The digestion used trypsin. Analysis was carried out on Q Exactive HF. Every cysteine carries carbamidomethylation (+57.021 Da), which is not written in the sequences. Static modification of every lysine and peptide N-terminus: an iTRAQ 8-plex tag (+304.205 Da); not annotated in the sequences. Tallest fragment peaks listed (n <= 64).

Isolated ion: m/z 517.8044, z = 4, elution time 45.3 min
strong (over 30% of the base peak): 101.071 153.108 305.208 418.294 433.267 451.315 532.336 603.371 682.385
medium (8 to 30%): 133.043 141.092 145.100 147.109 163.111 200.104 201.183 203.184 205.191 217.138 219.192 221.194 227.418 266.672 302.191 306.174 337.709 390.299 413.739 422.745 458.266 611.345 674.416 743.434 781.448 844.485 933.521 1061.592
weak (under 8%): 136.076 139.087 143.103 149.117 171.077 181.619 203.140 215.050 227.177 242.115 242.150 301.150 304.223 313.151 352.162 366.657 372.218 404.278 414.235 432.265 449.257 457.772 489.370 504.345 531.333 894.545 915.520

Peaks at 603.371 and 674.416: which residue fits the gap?
Peak-to-peak difference 71.045; matches alanine (A), residue mass 71.037.

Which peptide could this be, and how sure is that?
{"QVAASTAQLLVACK": "high"}

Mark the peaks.
Q immonium = 101.071, C(cam) immonium = 133.043, int. VAA = 242.150, int. TAQ = 301.150, tag ion = 305.208, y2²⁺ = 306.174, int. TAQL = 414.235, b1 = 433.267, y1 = 451.315, a2 = 504.345, b2 = 532.336, b3 = 603.371, y2 = 611.345, b4 = 674.416, y3 = 682.385, b5-H2O = 743.434, y4 = 781.448, b6-H2O = 844.485, y5 = 894.545, b7-H2O = 915.520, b7 = 933.521, b8 = 1061.592

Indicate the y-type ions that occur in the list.
y1, y2, y3, y4 and y5.

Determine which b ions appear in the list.
b1, b2, b3, b4, b7 and b8.

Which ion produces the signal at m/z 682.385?
That's y3 at m/z 682.385, in other words the last 3 residues (ACK), charge 1+.

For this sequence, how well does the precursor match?
The m/z should be 517.8066 in theory, so the error is -4.2 ppm.